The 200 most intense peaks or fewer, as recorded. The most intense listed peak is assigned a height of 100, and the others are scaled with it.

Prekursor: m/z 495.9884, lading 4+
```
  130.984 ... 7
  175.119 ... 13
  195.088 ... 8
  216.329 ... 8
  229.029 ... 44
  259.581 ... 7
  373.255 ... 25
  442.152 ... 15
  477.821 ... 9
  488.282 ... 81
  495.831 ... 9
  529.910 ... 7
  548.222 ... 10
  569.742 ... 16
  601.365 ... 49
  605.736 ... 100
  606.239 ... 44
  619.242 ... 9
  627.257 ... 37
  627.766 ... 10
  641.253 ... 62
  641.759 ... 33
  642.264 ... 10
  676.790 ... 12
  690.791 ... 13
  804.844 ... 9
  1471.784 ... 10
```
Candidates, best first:
1) GHYTEGAELVDAVLDVVR with a calcium ion in place of two protons (+37.947 Da) (unlocalised) (90%)
Observed mass: 1979.924 Da
Marked peaks: y1 = 175.119 | y3 = 373.255 | y4 = 488.282 | y5 = 601.365 | b2 = 195.088 | b8(2+) = 442.152 | b10(2+) = 548.222 | b11(2+) = 605.736 | b12(2+) = 641.253 | b13(2+) = 690.791 | b15(2+) = 804.844 | b11(2+) iso1 = 606.239 | b12(2+) iso1 = 641.759 | b12(2+) iso2 = 642.264

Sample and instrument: Sample source (organism): Homo sapiens. Conditions of this sample: material: frontal cortex; clinical group: Alzheimer's disease. Proteolysis: trypsin. The spectra come from Orbitrap Eclipse, and fragmentation was by HCD.